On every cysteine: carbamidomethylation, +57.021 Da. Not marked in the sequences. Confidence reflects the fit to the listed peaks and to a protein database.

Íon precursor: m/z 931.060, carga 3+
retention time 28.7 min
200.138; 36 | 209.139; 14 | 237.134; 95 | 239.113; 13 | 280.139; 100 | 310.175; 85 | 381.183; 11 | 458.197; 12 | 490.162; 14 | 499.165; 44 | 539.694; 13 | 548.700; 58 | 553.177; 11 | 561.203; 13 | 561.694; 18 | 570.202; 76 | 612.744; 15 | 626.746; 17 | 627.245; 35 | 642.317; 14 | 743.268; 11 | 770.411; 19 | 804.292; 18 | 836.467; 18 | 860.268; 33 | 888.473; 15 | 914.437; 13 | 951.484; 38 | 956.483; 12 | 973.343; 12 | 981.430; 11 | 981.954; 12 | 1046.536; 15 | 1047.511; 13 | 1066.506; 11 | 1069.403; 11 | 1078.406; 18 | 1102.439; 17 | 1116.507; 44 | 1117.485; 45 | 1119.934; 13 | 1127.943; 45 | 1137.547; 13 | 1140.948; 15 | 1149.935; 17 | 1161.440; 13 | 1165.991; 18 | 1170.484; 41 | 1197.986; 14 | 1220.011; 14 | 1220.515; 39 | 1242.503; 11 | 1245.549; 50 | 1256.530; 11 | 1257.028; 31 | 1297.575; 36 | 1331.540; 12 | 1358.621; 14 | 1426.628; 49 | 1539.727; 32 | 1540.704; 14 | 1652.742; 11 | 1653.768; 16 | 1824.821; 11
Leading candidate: (+43.01)-VHTECCHGDLLECADDRADLAKY, 0.90
Formula: C113H175N35O42S3 | Bond coverage: 12 of 22 | Residues the ladder does not order: V1-H2, E4-H7, G8-D9, R17-A21, K22-Y23
Fragment ions: 280.139 b2, 310.175 y2, 381.183 b3, 458.197 int. ADDR, 561.203 b9-H2O++, 570.202 b9++, 626.746 b10++, 836.467 y7, 951.484 y8, 1066.506 y9, 1137.547 y10, 1140.948 b19-NH3++, 1256.530 y21++, 1257.028 y21++ isotope, 1297.575 y11, 1426.628 y12, 1539.727 y13, 1824.821 y16

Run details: The specimen is from Homo sapiens. Conditions of this sample: material: lung tissue; clinical group: adjacent non-tumor lung; method: label-free LC-MS/MS, Q Exactive, basic reversed-phase fractionation; fraction: bRPLC fraction 06. MS2 fragmentation method: HCD.